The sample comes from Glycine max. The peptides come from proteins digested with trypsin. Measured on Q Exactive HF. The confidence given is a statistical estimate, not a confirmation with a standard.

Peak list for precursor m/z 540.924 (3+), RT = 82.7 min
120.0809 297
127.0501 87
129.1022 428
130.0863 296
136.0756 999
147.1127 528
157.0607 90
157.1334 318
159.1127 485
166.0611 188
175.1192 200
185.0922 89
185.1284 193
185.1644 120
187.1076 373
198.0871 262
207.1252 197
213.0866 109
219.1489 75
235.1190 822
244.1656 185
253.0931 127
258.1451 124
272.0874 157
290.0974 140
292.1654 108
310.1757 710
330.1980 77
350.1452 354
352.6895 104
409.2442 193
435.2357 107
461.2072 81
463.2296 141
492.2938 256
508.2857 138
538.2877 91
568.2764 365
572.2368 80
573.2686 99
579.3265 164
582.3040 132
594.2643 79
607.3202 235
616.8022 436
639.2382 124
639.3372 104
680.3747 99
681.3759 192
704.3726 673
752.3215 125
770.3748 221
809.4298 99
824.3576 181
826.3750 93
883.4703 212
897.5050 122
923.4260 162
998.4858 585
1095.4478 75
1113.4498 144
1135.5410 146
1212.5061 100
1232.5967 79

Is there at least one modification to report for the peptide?
Modifications to report: none.

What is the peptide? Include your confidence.
1. VSSDPHDIMTEVYK [99%]

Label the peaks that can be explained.
| m/z | ion |
|---|---|
| 129.1022 | y1-H2O |
| 130.0863 | y1-NH3 |
| 136.0756 | imm Y |
| 147.1127 | y1 |
| 159.1127 | a2 |
| 185.0922 | DP-CO internal |
| 187.1076 | b2 |
| 207.1252 | PH-CO internal |
| 213.0866 | DP internal |
| 235.1190 | PH internal |
| 253.0931 | HD internal |
| 272.0874 | SSD-H2O internal |
| 290.0974 | SSD internal |
| 292.1654 | y2-H2O |
| 310.1757 | y2 |
| 350.1452 | DPH internal |
| 409.2442 | y3 |
| 461.2072 | DIMT internal |
| 463.2296 | PHDI internal |
| 538.2877 | y4 |
| 568.2764 | y9++ |
| 616.8022 | y10++ |
| 639.3372 | y5 |
| 770.3748 | y6 |
| 998.4858 | y8 |
| 1135.5410 | y9 |
| 1232.5967 | y10 |

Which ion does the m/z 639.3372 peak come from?
The m/z 639.3372 peak is y5, meaning the last 5 residues (TEVYK), charge 1+.